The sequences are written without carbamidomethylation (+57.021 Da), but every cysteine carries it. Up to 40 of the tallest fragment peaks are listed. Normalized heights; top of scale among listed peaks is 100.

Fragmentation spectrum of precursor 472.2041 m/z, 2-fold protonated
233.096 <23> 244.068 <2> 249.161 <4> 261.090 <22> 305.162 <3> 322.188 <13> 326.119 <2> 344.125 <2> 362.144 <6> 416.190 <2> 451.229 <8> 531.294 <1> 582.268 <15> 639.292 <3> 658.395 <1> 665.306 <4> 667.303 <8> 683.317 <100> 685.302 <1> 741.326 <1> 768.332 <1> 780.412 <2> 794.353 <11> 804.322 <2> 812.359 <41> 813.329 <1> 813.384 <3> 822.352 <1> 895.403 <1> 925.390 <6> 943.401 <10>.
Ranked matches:
1. METMEFR (confidence 99%)
Elemental formula: C39H62N10O13S2
Calculated mass: 942.3939 Da
Error: -0.3 ppm
Bond coverage: 5 of 6
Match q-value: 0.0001
Observed mass: 942.394 Da
Fragment ions: 683.32 [y5] | 812.36 [y6] | 233.10 [a2] | 261.09 [b2] | 582.27 [y4] | 322.19 [y2] | 794.35 [y6-H2O] | 943.40 [precursor] | 451.23 [y3] | 665.31 [y5-H2O] | 305.16 [y2-NH3] | 344.13 [b3-H2O]

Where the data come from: Species of origin: Oncorhynchus mykiss. Experimental condition: material: posterior intestinal mucosa; treatment: mock exposure (sterile tryptic soya broth); time: 3 days post exposure; extract: FASP tryptic digest. The peptides result from digestion with trypsin. Spectrometer: TripleTOF 5600.